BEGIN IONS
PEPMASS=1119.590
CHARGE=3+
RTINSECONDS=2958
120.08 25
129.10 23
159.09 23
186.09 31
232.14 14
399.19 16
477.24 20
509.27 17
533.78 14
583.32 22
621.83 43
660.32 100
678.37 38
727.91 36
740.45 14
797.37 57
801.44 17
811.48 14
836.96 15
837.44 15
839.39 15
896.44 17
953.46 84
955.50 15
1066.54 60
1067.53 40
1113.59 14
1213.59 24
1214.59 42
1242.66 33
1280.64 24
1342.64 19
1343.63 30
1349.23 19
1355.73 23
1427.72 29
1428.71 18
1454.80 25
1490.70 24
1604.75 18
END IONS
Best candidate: RGLSVVQAGSTGEIVFASGLFDVLGVHPMAEGR (confidence 99%)
Elemental formula: C148H238N42O45S
Calculated monoisotopic mass: 3355.7347 Da
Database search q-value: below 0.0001
Protein match: Anaerobic glycerol-3-phosphate dehydrogenase, B subunit, putative (DVU_1939, Q72AQ3)
Organism: Nitratidesulfovibrio vulgaris
Residues the ladder does not order: R1-Q7, G9-G12, S18-L20, P28-E31, G32-R33
Peak identities: 120.08: immonium F; 232.14: y2; 399.19: y7++; 477.24: y9++; 533.78: y10++; 583.32: y11++; 621.83: b13++; 660.32: y6; 678.37: b14++; 727.91: b15++; 740.45: b7; 797.37: y7; 801.44: b16++; 811.48: b8; 836.96: b17++; 896.44: y8; 953.46: y9; 1066.54: y10; 1113.59: b12; 1242.66: b13; 1280.64: y12; 1349.23: b27++; 1355.73: b14; 1427.72: y13; 1454.80: b15

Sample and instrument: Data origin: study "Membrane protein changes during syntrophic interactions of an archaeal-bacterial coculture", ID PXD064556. The study covers Nitratidesulfovibrio vulgaris str. Hildenborough and Methanococcus maripaludis S2. Sample details: material: whole cells; medium: CCMA medium, anaerobic, 37 °C; time: stationary phase. Digestion was done with trypsin. Data were collected with HCD fragmentation on Orbitrap Exploris 480.